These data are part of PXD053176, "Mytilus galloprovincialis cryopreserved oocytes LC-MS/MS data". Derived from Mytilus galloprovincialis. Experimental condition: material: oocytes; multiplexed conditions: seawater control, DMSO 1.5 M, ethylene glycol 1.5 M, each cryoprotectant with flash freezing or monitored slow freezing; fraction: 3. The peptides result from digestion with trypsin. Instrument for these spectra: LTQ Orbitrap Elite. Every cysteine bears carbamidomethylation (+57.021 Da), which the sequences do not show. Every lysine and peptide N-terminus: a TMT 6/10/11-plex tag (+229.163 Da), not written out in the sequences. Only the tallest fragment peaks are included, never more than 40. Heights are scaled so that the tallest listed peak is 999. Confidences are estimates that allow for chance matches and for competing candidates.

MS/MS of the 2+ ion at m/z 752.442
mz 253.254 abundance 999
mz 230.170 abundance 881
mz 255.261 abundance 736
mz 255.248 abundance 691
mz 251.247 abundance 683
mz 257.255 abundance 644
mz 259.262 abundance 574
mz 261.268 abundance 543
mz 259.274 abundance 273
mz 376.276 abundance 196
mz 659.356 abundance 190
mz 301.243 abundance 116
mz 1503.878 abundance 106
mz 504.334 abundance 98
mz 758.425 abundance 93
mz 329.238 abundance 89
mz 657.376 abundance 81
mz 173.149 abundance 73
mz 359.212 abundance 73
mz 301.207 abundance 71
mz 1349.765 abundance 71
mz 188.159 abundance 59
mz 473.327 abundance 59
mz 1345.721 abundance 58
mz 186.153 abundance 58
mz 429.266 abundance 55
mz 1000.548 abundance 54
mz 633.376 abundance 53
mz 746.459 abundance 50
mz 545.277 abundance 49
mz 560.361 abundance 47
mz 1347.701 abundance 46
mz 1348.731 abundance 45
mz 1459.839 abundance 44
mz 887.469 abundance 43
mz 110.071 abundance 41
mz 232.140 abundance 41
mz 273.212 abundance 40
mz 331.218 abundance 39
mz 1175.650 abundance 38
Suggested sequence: VTGGDVLEQK
Probability: 0.90
Monoisotopic mass: 1502.8710 Da | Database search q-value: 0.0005 | Protein: Wolfamin (MGAL_10B060138, A0A8B6EXV9) | Species: Mytilus galloprovincialis | Neutral mass: 1502.869 Da | Residues whose order the peaks leave open: T2-D5
Labelled peaks: {"230.170": "whole tag", "376.276": "y1", "659.356": "b5", "301.243": "a1", "1503.878": "precursor", "504.334": "y2", "758.425": "b6", "329.238": "b1", "1000.548": "b8", "633.376": "y3", "746.459": "y4", "1175.650": "y9"}